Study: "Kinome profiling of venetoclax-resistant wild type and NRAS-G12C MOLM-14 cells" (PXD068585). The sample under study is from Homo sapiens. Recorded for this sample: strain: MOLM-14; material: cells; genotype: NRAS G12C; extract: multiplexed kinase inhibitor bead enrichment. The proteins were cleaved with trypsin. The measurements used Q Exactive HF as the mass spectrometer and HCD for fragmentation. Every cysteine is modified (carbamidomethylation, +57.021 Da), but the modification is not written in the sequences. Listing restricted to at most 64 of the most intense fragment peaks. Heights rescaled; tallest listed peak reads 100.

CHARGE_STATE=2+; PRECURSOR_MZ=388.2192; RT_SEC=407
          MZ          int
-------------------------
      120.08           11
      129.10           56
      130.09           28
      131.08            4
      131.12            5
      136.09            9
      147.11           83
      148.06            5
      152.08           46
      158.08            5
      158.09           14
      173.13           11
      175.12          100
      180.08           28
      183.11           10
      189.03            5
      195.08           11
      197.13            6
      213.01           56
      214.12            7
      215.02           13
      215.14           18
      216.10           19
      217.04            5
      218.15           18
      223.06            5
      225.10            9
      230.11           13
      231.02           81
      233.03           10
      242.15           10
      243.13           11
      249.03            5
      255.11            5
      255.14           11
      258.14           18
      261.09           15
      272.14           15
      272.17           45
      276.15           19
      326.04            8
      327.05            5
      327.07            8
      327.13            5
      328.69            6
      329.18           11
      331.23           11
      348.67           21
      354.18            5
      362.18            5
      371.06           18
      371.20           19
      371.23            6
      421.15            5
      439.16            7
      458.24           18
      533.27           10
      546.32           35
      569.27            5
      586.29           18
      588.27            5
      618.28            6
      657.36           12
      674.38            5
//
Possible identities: {"TQSQLAK": "firm"}
Mods: none | Elemental formula: C32H58N10O12 | Share of listed intensity explained: 25% | Neutral mass: 774.424 Da
Fragment matches:
129.10  y1-H2O
130.09  y1-NH3
147.11  y1
218.15  y2
230.11  b2
328.69  y6-H2O 2+
329.18  y6-NH3 2+
331.23  y3
546.32  y5
657.36  y6-NH3
674.38  y6